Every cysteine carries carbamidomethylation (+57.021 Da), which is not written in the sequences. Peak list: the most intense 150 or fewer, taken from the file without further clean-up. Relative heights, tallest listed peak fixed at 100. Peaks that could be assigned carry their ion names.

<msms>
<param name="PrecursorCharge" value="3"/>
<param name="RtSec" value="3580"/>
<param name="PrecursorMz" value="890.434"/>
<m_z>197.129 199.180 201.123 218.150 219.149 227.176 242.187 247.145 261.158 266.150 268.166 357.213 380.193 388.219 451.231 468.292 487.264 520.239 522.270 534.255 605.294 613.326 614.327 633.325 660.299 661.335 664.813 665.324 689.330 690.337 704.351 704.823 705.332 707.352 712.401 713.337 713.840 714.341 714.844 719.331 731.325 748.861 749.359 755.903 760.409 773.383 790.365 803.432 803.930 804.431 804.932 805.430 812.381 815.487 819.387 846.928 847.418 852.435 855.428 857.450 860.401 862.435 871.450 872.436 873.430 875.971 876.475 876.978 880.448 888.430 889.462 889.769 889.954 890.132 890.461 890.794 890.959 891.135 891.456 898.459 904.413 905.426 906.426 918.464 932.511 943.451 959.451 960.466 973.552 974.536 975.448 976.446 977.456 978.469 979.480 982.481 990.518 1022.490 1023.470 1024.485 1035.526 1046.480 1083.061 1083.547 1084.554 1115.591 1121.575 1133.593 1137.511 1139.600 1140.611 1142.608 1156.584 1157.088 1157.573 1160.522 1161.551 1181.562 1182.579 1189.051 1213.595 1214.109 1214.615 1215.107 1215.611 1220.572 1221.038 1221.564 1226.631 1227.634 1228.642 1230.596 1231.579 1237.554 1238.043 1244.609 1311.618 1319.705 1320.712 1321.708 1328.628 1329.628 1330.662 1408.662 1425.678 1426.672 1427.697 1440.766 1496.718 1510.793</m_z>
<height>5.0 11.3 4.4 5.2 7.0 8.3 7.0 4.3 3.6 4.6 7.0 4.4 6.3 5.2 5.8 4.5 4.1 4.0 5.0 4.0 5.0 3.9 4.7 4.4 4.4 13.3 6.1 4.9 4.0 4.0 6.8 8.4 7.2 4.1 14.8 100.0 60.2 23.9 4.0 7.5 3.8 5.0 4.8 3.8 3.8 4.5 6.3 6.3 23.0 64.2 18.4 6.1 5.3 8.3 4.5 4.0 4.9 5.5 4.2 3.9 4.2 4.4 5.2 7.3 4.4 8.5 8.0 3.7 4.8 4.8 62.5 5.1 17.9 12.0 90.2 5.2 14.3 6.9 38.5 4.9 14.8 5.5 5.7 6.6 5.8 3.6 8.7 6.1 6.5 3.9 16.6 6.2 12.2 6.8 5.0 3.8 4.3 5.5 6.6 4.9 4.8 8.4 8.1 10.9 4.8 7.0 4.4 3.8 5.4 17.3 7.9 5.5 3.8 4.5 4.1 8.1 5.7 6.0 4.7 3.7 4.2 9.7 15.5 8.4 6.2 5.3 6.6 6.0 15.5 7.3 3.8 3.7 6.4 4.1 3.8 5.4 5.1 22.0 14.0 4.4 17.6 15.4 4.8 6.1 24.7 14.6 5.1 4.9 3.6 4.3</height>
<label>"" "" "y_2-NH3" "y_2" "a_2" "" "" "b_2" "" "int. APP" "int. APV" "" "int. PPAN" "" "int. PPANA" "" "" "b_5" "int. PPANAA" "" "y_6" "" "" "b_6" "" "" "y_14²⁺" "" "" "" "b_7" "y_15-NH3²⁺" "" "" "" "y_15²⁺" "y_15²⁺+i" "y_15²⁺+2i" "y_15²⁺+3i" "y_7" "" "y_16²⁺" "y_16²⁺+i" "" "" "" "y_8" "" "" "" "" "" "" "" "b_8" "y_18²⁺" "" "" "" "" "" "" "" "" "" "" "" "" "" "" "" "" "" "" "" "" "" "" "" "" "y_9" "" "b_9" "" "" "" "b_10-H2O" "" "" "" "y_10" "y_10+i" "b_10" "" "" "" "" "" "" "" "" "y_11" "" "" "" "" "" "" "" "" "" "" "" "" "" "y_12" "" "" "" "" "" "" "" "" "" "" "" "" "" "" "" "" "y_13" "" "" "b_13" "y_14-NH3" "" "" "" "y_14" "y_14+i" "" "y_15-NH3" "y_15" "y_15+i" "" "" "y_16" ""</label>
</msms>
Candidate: FVSDALADSAPVAPPANAANANSNDAAK 99%
Mods: none
Formula: C113H177N33O42
Calculated mass: 2668.2729 Da
Bond coverage: 19 of 27
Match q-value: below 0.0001
Neutral mass: 2668.280 Da
Stretches of unproven order: F1-V2, S3-A5, P11-V12, S23-A26, A27-K28

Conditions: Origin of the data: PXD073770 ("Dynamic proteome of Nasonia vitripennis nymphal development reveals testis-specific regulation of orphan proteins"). In terms of species, the sample is from Nasonia vitripennis. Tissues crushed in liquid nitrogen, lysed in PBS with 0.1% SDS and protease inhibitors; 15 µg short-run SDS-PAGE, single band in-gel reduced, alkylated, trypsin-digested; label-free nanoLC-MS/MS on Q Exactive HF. Proteins were digested with trypsin. Run on Q Exactive HF.